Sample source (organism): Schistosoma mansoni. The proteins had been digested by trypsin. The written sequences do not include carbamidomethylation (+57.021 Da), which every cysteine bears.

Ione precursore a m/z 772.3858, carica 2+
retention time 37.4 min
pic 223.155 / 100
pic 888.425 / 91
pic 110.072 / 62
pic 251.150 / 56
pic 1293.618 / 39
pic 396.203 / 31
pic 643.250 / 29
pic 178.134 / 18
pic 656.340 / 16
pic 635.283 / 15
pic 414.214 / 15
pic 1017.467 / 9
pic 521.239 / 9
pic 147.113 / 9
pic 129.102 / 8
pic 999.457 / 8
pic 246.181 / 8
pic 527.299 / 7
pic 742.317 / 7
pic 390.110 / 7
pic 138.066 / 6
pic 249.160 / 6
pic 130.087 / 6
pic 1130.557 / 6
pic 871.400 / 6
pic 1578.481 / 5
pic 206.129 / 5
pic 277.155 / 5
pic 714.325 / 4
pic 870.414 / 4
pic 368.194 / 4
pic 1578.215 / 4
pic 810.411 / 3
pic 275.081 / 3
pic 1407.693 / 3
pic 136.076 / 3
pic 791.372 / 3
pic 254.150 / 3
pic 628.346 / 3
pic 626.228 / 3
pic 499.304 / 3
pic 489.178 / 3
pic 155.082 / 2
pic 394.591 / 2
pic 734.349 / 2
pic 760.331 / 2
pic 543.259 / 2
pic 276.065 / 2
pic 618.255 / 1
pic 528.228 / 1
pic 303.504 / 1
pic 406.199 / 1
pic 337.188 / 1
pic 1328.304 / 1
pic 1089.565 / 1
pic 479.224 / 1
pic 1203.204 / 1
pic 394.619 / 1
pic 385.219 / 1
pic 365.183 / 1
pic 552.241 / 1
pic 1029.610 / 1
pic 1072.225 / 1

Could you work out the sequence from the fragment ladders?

Precursor neutral mass is 1542.757 Da (m/z 772.3858, charge state 2+).

y-ion ladder, read starting at the C-terminus, from H2O plus a proton (19.018):
y1 147.113: +128.095 = K
y2 246.181: +99.068 = V
y4 521.239: +275.058 = a gap consistent with C(+57.02) + D
y5 635.283: +114.044 = N
y6 734.349: +99.066 = V
y7 791.372: +57.023 = G
y8 888.425: +97.053 = P
y9 1017.467: +129.042 = E
y10 1130.557: +113.090 = L/I
y11 1293.618: +163.061 = Y
Final y -> MH+: 250.15 = a gap consistent with H + L/I

b fragments, read from the N-terminus, starting with one proton (1.007):
b2 251.150: +250.143 = a gap consistent with H + L/I
b3 414.214: +163.064 = Y
b4 527.299: +113.085 = L/I
b5 656.340: +129.041 = E
b7 810.411: +154.071 = a gap consistent with G + P

These steps get as far as [250.143]YLEPGVN[275.058]VK, leaving the gaps open. Any L could be I.

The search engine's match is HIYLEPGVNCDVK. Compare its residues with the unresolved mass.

The gap of 250.143 is HI, calculated 250.143.
The gap of 275.058 is C(cam)D, calculated 275.058.
The peptide's calculated mass is 1542.750 Da.

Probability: 0.99
Assignments:
| m/z | ion |
|---|---|
| 223.155 | a2 |
| 888.425 | y8 |
| 110.072 | imm H |
| 251.150 | b2 |
| 1293.618 | y11 |
| 396.203 | b3-H2O |
| 643.250 | PGVNCD internal |
| 656.340 | b5 |
| 635.283 | y5 |
| 414.214 | b3 |
| 1017.467 | y9 |
| 521.239 | y4 |
| 147.113 | y1 |
| 129.102 | y1-H2O |
| 999.457 | y9-H2O |
| 246.181 | y2 |
| 527.299 | b4 |
| 390.110 | NCD internal |
| 249.160 | IY-CO internal |
| 130.087 | y1-NH3 |
| 1130.557 | y10 |
| 871.400 | y8-NH3 |
| 277.155 | IY internal |
| 870.414 | y8-H2O |
| 368.194 | b6-H2O++ |
| 810.411 | b7 |
| 275.081 | NC internal |
| 136.076 | imm Y |
| 791.372 | y7 |
| 254.150 | PGV internal |
| 628.346 | a5 |
| 499.304 | a4 |
| 489.178 | VNCD internal |
| 155.082 | PG internal |
| 734.349 | y6 |
| 276.065 | CD internal |
| 618.255 | y5-NH3 |
| 528.228 | PGVNC internal |
| 406.199 | YLE internal |